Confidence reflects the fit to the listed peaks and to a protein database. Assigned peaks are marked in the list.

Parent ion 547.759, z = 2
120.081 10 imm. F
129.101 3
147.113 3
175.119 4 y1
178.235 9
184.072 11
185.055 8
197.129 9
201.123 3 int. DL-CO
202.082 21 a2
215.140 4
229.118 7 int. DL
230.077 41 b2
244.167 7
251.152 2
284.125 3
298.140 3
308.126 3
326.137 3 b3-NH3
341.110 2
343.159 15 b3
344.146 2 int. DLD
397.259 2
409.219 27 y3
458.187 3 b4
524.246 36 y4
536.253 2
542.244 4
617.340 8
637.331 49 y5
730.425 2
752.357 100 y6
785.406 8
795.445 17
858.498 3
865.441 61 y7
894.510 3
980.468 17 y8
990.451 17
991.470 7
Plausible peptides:
- NDLDIDSFR (confidence 99%)
PTMs: none
Chemical formula: C46H71N13O18
Bond coverage: 7 of 8
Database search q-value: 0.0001

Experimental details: Species listed for the study: Spodoptera frugiperda and Trichoplusia ni. Sample details: strain: High Five; material: cells; extract: tryptic peptides, high pH reversed-phase prefractionated; method: MaxQuant Andromeda peak list, HCD FTMS. Digestion enzyme: trypsin. The peak lists were processed by MaxQuant, which moves fragments of known charge to their 1+ m/z.